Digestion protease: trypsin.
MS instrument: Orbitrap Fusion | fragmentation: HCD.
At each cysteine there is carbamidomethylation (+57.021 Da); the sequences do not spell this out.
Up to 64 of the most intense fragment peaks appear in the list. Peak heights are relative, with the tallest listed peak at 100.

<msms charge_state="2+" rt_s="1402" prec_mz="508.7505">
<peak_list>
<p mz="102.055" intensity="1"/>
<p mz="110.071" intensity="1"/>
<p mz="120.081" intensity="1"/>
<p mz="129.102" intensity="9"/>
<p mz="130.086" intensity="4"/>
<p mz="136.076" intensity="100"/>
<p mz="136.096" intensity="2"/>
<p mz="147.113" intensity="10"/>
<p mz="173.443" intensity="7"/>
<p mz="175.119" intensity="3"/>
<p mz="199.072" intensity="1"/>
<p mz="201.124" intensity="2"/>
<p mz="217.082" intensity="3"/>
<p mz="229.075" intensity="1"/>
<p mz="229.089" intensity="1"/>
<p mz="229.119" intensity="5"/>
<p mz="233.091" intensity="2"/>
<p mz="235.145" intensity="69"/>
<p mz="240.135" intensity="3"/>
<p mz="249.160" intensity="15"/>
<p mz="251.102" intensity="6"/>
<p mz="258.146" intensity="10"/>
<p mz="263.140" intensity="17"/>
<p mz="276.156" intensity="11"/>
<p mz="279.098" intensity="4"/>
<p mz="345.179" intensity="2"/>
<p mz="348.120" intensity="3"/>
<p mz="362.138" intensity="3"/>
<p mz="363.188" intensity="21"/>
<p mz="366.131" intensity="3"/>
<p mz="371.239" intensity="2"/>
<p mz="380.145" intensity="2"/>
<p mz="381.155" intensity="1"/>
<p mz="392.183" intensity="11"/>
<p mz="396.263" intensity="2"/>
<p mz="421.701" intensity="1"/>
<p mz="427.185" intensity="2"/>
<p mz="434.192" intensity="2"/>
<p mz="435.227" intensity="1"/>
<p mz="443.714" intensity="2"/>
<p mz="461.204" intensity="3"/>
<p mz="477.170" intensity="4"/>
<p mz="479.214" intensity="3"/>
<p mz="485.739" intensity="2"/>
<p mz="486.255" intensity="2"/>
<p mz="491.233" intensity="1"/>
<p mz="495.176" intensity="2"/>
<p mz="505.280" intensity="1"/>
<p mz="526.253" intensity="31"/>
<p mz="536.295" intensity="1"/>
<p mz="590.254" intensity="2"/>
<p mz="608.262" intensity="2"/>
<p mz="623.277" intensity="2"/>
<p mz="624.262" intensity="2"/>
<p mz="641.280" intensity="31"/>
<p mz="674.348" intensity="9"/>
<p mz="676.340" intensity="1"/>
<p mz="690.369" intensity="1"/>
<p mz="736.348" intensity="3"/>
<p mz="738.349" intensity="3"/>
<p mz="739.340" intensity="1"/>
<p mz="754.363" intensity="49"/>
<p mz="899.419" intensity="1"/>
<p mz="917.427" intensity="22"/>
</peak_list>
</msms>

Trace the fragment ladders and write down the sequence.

The precursor m/z of 508.7505 at charge 2+ translates to a neutral mass of 1015.486 Da.

y fragments, read from the C-terminus, starting with one water and one proton (19.018):
y1 147.113: +128.095 = K
y2 276.156: +129.043 = E
y3 363.188: +87.032 = S
y4 526.253: +163.065 = Y
y5 641.280: +115.027 = D
y6 754.363: +113.083 = L/I
y7 917.427: +163.064 = Y
From the last y ion to the whole peptide (MH+): 99.07 = V

So the match is VYIDYSEK, and its mass works out to 1015.486 Da. These steps cannot tell L from I.

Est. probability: 99%
Ions assigned: 102.055 = imm(E), 129.102 = y1-18, 130.086 = y1-17, 136.076 = imm(Y), 147.113 = y1, 199.072 = internal SE-18, 201.124 = internal ID-28, 217.082 = internal SE, 229.119 = internal ID, 233.091 = internal YS-18, 235.145 = a2, 251.102 = internal YS, 258.146 = y2-18, 263.140 = b2, 276.156 = y2, 279.098 = internal DY, 345.179 = y3-18, 348.120 = internal DYS-18, 362.138 = internal YSE-18, 363.188 = y3, 366.131 = internal DYS, 380.145 = internal YSE, 392.183 = internal YID, 479.214 = internal IDYS, 495.176 = internal DYSE, 526.253 = y4, 641.280 = y5, 736.348 = y6-18, 754.363 = y6, 899.419 = y7-18, 917.427 = y7